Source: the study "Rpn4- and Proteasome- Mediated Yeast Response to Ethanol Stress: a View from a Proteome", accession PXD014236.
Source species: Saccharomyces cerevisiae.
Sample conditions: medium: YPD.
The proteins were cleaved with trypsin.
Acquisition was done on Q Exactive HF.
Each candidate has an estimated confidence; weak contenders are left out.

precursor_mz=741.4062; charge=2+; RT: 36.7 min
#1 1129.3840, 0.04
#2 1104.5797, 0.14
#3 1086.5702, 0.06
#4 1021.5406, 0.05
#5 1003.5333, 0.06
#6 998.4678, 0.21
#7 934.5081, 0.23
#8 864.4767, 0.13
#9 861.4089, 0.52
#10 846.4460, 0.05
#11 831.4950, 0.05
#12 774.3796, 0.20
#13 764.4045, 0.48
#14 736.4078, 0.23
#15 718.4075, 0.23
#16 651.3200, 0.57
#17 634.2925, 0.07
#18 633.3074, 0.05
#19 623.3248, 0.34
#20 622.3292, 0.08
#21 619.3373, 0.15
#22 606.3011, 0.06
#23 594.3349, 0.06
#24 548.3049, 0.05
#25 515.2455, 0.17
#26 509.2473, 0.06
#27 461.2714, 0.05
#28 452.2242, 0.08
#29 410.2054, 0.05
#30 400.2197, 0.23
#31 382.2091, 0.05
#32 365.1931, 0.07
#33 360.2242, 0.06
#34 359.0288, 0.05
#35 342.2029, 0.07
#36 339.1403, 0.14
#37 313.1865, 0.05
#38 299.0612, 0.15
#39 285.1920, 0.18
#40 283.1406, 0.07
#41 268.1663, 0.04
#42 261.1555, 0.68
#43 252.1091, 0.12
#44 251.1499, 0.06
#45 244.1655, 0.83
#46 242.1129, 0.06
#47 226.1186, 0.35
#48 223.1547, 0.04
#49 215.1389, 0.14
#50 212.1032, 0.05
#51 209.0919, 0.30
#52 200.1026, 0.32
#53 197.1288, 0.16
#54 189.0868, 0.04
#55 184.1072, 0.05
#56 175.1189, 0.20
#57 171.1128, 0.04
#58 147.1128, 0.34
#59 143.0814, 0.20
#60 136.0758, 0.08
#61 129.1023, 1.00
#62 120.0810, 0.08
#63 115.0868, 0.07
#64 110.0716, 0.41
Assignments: 110.07 = imm(H) | 115.09 = a2 | 129.10 = y1-H2O | 143.08 = b2 | 147.11 = y1 | 171.11 = GL internal | 189.09 = ST internal | 200.10 = b3 | 223.15 = HI-CO internal | 251.15 = HI internal | 252.11 = NH internal | 261.16 = y2 | 285.19 = a4 | 313.19 = b4 | 339.14 = SNH internal | 360.22 = y3 | 365.19 = NHI internal | 382.21 = b5-H2O | 400.22 = b5 | 452.22 = LSNH internal | 461.27 = y4 | 548.30 = y5 | 619.34 = y6 | 623.32 = a7 | 633.31 = b7-H2O | 634.29 = b7-NH3 | 651.32 = b7 | 718.41 = y7 | 736.41 = a8 | 764.40 = b8 | 831.50 = y8 | 846.45 = b9-NH3 | 934.51 = b10 | 1003.53 = b11-H2O | 1021.54 = b11 | 1104.58 = b12-H2O
Peptide candidates:
  AAGLSNHIVASTVNK [99%]
Modified residues: none
Theoretical neutral mass: 1480.7998 Da
Bond coverage: 12 of 14
Species: Saccharomyces cerevisiae
Observed mass: 1480.798 Da
Cleavage: one end was not made by the enzyme